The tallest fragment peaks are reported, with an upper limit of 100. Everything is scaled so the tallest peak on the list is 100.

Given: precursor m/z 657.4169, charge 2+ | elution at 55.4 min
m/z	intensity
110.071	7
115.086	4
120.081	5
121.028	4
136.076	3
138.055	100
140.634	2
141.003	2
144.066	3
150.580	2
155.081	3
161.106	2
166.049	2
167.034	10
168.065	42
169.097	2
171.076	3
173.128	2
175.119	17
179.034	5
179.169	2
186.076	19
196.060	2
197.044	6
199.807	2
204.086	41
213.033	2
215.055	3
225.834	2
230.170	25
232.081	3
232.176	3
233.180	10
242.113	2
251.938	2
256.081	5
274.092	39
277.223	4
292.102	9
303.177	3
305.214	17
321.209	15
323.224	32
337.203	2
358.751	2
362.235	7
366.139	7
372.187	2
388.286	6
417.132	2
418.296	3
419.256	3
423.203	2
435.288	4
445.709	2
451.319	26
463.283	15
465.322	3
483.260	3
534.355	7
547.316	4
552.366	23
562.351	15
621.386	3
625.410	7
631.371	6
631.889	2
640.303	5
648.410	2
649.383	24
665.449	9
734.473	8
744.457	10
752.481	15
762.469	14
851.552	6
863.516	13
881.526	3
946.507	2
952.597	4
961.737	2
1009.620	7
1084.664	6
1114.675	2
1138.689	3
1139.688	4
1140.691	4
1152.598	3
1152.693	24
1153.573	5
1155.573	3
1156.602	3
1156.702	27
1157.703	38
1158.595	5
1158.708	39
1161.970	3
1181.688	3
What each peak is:
whole tag	305.21
b1	362.24
a2	435.29
y1	451.32
b2	463.28
a3	534.36
y2	552.37
b3	562.35
a4	621.39
b4-H2O	631.37
precursor-H2O++	648.41
b4	649.38
y3	665.45
y4-H2O	734.47
b5-H2O	744.46
y4	752.48
b5	762.47
y5	851.55
b6	863.52
y6	952.60
Proposed sequence: [+304.2071]-GTVSLTK[+304.2071], probability 90%; alternatively [+304.2071]-GTVSITK[+304.2071], probability 10%
The I/L forms fit the peaks equally well.
Modified residues: a TMTpro tag on the N-terminus and a TMTpro tag on K7 | Molecular formula: C46[13C]14H106N10[15N]4O17 | Error: -1.4 ppm | Explained intensity: 25% | Neutral mass: 1312.819 Da | Residues whose order the peaks leave open: none

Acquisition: The sample was obtained from Homo sapiens. Protease: trypsin. The spectra come from Orbitrap Exploris 480, and fragmentation was by HCD.